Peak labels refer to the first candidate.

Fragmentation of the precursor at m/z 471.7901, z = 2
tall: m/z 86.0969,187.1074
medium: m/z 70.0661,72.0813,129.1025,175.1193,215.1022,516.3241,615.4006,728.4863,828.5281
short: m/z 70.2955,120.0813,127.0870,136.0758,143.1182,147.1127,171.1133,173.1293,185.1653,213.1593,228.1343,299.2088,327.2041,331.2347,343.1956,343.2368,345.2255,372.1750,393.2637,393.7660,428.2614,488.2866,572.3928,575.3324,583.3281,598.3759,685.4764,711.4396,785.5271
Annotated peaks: V immonium = 72.0813, L/I immonium = 86.0969, int GL-CO = 143.1182, int GL = 171.1133, y1 = 175.1193, int VL-CO = 185.1653, a2 = 187.1074, int VL = 213.1593, b2 = 215.1022, y3 = 345.2255, y4 = 516.3241, y5-NH3 = 598.3759, y5 = 615.4006, y6-NH3 = 711.4396, y6 = 728.4863
Suggested sequence: DVLVK[Carbamyl]GLR (0.90)
PTMs: carbamylation on K5; Formula: C41H75N13O12; Share of listed intensity explained: 66%; Backbone bonds with an ion: 5 of 7; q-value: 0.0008; Precursor neutral mass: 941.566 Da; Residues whose order the peaks leave open: D1-V2, G6-L7

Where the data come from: The sample analysed here came from Pseudomonas aeruginosa BWHPSA046. Target proteins of the cyclophostin/cyclipostin analog inhibitor probe CyC32yne were captured from a total lysate of Pseudomonas aeruginosa PAO1 by click-chemistry activity-based protein profiling. Probe-treated lysate was compared with a DMSO control lysate by label-free proteomics. Experimental condition: strain: PAO1; material: total cell lysate; extract: streptavidin enrichment of desthiobiotin-clicked proteins. Digestion of the proteins employed trypsin. MS/MS acquired on Q Exactive Plus. Note that fragments of known charge are reported as if singly charged.